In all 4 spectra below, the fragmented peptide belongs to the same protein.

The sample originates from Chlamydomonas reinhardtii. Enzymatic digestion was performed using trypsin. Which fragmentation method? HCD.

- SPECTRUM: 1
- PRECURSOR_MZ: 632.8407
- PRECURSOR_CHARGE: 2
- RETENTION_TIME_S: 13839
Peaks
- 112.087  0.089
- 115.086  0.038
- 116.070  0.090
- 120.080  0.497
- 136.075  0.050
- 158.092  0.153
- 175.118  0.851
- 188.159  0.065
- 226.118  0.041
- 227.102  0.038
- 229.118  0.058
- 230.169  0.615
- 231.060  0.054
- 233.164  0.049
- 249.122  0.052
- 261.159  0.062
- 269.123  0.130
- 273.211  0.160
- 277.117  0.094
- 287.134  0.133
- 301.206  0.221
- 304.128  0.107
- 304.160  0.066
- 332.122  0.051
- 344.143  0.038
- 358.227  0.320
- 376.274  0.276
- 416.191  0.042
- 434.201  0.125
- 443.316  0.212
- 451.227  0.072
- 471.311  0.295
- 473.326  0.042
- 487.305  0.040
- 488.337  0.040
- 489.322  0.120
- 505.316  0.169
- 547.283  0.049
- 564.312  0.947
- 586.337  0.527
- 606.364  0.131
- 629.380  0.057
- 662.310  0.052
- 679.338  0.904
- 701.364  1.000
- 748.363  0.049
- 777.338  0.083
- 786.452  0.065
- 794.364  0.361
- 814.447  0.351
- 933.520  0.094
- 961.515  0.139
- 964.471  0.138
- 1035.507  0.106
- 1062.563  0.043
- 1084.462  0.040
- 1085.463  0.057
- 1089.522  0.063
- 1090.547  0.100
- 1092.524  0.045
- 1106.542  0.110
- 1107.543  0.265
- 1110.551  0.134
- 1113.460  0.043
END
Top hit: [TMT6plex]-AGIN[Deamidated]DLFER, secure
Ion assignments: {"y1": 175.118, "y2": 304.160, "y3": 451.227, "y4": 564.312, "y5": 679.338, "y6": 794.364, "y8": 964.471, "b1": 301.206, "b2": 358.227, "b3": 471.311, "b4": 586.337, "b5": 701.364, "b6": 814.447, "b7": 961.515, "b8": 1090.547, "y1-NH3": 158.092, "y2-NH3": 287.134, "y3-NH3": 434.201, "y4-NH3": 547.283, "y5-NH3": 662.310, "y6-NH3": 777.338, "a1": 273.211, "a3": 443.316, "a6": 786.452, "a7": 933.520, "a8": 1062.563, "internal-IN[Deamidated]": 229.118, "internal-N[Deamidated]D": 231.060, "internal-LF-CO": 233.164, "internal-FE-CO": 249.122, "internal-LF": 261.159, "internal-FE": 277.117, "internal-IN[Deamidated]D": 344.143, "imm R-NH3": 112.087, "imm F": 120.080, "cleaved tag": 230.169}

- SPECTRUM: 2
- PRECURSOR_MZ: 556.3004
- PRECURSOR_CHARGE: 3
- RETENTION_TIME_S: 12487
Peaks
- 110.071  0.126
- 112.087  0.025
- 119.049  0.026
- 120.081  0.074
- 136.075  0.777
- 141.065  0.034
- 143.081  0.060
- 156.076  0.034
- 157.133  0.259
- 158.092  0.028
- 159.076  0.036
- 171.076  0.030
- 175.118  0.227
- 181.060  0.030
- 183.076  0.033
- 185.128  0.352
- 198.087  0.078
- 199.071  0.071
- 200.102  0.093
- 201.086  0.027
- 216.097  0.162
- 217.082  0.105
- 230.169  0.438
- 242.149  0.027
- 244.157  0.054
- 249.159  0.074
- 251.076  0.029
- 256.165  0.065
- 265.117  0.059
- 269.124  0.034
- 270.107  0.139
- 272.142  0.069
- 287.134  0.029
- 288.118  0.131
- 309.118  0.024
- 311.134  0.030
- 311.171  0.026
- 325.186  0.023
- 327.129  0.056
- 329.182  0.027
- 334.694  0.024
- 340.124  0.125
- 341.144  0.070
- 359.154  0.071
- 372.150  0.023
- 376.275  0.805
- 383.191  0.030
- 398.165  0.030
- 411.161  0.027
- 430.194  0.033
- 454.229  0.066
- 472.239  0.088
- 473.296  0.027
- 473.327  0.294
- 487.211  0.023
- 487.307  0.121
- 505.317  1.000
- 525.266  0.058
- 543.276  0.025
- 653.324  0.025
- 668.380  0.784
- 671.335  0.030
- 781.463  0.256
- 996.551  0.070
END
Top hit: LAASEAQSQLYEK[TMT6plex], secure
Ion assignments: {"y1": 376.275, "y2": 505.317, "y3": 668.380, "y3(2+)": 334.694, "y4": 781.463, "y6": 996.551, "b2": 185.128, "b3": 256.165, "b5": 472.239, "b6": 543.276, "b7": 671.335, "y2-H2O": 487.307, "y2-H2O(2+)": 244.157, "b4-H2O": 325.186, "b5-H2O": 454.229, "b6-H2O": 525.266, "b7-H2O": 653.324, "a2": 157.133, "internal-AS-H2O": 141.065, "internal-AA": 143.081, "internal-AS": 159.076, "internal-EA-H2O": 183.076, "internal-QS-H2O": 198.087, "internal-SE-H2O": 199.071, "internal-AQ": 200.102, "internal-EA": 201.086, "internal-QS": 216.097, "internal-SE": 217.082, "internal-QL": 242.149, "internal-AQS-H2O": 269.124, "internal-ASE-H2O": 270.107, "internal-AQS": 287.134, "internal-ASE": 288.118, "internal-SQL-H2O": 311.171, "internal-SQL": 329.182, "internal-AASE": 359.154, "imm Y": 136.075, "cleaved tag": 230.169}

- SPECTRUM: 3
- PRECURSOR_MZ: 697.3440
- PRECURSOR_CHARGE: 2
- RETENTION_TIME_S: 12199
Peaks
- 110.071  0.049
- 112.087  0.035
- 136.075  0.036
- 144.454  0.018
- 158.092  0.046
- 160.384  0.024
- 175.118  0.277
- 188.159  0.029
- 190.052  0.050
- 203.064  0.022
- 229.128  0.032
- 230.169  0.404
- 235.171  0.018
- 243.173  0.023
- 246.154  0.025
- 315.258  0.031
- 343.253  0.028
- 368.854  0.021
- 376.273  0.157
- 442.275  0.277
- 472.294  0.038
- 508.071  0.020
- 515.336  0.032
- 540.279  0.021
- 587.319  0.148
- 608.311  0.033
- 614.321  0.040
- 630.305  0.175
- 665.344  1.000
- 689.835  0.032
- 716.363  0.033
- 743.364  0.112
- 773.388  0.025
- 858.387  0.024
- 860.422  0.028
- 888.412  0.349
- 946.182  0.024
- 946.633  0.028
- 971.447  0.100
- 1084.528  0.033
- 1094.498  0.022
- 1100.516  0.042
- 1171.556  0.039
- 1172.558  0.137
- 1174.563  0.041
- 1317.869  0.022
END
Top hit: [TMT6plex]-LQ[Deamidated]DEGDM[Oxidation]LAR, secure
Ion assignments: {"y1": 175.118, "y2": 246.154, "b1": 343.253, "b2": 472.294, "b3": 587.319, "b4": 716.363, "b5": 773.388, "b6": 888.412, "y1-NH3": 158.092, "y2-NH3": 229.128, "y4-CH4SO": 442.275, "y6-CH4SO": 614.321, "y7-CH4SO": 743.364, "y8-CH4SO": 858.387, "b7-CH4SO": 971.447, "b8-CH4SO": 1084.528, "a1": 315.258, "a6": 860.422, "precursor-CH4SO(2+)": 665.344, "imm R-NH3": 112.087, "cleaved tag": 230.169}

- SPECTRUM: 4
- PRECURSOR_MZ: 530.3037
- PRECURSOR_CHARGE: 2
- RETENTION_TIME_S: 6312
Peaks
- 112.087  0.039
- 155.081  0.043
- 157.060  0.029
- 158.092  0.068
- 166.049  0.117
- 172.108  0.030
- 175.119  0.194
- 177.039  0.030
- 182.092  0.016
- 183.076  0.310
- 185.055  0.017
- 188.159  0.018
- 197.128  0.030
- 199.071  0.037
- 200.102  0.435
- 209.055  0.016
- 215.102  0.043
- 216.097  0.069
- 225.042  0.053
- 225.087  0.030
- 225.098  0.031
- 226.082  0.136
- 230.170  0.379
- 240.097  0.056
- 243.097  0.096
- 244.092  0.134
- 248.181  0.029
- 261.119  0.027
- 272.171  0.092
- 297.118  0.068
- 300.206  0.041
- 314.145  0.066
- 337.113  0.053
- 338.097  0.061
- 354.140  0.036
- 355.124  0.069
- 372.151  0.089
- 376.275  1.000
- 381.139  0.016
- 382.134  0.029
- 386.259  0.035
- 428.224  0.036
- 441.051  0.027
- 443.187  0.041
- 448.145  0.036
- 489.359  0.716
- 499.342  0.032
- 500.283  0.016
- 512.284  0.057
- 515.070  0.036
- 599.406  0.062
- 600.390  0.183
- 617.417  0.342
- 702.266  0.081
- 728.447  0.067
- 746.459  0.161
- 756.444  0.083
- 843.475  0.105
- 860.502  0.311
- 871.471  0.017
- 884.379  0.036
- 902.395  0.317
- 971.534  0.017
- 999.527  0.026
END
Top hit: AQNEQLK[TMT6plex], secure
Ion assignments: {"y1": 376.275, "y2": 489.359, "y3": 617.417, "y4": 746.459, "y5": 860.502, "b2": 200.102, "b3": 314.145, "b4": 443.187, "y3-H2O": 599.406, "y3-NH3": 600.390, "y4-H2O": 728.447, "y5-NH3": 843.475, "y6-NH3": 971.534, "b2-H2O": 182.092, "b2-NH3": 183.076, "b3-NH3": 297.118, "a2": 172.108, "internal-NE-CO": 216.097, "internal-NE-H2O": 226.082, "internal-NE": 244.092, "internal-QNE-H2O": 354.140, "internal-QNE": 372.151, "cleaved tag": 230.170}

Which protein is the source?
Outer dynein arm protein 1 (ODA1, A8JF70).

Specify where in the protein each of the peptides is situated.
AQNEQLK (45-51), LQDEGDMLAR (76-85), LAASEAQSQLYEK (382-394), AGINDLFER (408-416).

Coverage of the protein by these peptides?
That is 39 of 552 residues, so 7%.